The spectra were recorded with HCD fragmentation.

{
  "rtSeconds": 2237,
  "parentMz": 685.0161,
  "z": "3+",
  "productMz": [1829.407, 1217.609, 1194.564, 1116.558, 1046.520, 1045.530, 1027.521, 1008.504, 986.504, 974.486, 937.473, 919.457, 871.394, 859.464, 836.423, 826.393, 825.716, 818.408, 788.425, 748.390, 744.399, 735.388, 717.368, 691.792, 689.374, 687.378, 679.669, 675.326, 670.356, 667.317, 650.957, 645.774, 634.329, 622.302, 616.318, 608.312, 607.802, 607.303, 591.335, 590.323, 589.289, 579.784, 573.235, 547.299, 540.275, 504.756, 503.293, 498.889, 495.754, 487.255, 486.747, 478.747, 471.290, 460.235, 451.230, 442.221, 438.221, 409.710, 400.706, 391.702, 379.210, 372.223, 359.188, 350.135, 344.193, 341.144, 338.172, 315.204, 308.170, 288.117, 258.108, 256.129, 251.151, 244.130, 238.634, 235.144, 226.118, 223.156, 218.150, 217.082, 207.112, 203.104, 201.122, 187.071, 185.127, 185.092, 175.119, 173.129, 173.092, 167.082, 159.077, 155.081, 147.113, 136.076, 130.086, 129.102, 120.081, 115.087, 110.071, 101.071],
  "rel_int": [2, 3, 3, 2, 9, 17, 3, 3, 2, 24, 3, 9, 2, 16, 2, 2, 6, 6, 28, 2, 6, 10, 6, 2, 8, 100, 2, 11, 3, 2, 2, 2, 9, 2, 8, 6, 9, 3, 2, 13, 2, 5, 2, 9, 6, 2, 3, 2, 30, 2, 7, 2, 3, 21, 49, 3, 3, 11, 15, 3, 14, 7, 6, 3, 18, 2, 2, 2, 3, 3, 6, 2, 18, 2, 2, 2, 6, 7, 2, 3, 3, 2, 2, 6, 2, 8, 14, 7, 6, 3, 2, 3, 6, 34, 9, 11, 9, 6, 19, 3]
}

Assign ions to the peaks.
175.119 y1; 503.293 y5; 590.323 y6; 687.378 y7; 344.193 y7++; 788.425 y8; 859.464 y9; 974.486 y10; 1045.530 y11; 1116.558 y12; 1217.609 y13; 251.151 b2; 308.170 b3; 379.210 b4; 238.634 b5++; 547.299 b6; 634.329 b7; 735.388 b8; 836.423 b9; 937.473 b10; 1008.504 b11; 504.756 b11++; 540.275 b12++; 1194.564 b13; 670.356 y7-NH3; 478.747 y10-H2O++; 1027.521 y11-H2O; 616.318 b7-H2O; 717.368 b8-H2O; 359.188 b8-H2O++; 818.408 b9-H2O; 409.710 b9-H2O++; 919.457 b10-H2O; 460.235 b10-H2O++; 495.754 b11-H2O++; 223.156 a2; 155.081 internal TA-H2O; 159.077 internal AS; 167.082 internal PS-H2O; 173.092 internal TA; 173.129 internal SL-CO; 185.092 internal PS; 185.127 internal LA; 187.071 internal AD; 201.122 internal SL; 203.104 internal TT; 226.118 internal GAP; 244.130 internal TAA; 256.129 internal PAS; 258.108 internal AAD; 288.117 internal DAT; 110.071 H immonium

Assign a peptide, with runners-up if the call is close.
HLGAPASTTTAADATPSGSLAR
Probability correct: 0.99

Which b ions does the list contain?
b2, b3, b4, b5, b6, b7, b8, b9, b10, b11, b12 and b13.